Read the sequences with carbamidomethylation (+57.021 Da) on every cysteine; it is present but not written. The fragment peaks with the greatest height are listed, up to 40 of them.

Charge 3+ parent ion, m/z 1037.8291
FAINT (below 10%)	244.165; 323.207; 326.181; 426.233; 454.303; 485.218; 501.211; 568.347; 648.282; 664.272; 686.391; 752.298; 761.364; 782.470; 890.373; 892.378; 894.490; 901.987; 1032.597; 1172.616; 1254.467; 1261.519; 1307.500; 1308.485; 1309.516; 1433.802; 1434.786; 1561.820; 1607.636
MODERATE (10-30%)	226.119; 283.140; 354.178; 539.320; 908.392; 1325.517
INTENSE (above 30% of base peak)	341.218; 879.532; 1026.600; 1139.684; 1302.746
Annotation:
y8	879.532
y9	1026.600
y3	341.218
y10	1139.684
y11	1302.746
b12	1325.517
int(GAPQ)	354.178
int(PQ)	226.119
b8	908.392
int(PQG)	283.140
int(PTINL)	539.320
b15	1607.636
y2	244.165
y4	454.303
int(PTIN)	426.233
b12-18	1307.500
y5	568.347
y12	1433.802
int(PQGAM)	485.218
b12-17	1308.485
b12-64	1261.519
b8-18	890.373
y3-18	323.207
y7	782.470
b6	752.298
int(PQGAMY)	648.282
b11	1254.467
Best hit: AFEQM(+15.99)EGVECGAPQGAMYLFPTINLPPK
Match probability: 0.99
Other possibilities: none found
Modifications: oxidation on M5
Chemical formula: C139H211N33O42S3
Monoisotopic mass: 3110.4552 Da
Share of listed intensity explained: 87%
Bonds covered: 15 of 27
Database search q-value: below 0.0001
Protein match: Glutamate pyruvate transaminase (SMACR_06144, A0A8S8ZJI5)
Protein positions: 389-416
Protein's organism: Sordaria macrospora
Order not shown by the fragments: A1-E6, G7-V8, E9-G11, P13-G15, T22-I23, P27-K28

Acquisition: Sample: Sordaria macrospora. Cleavage enzyme: trypsin.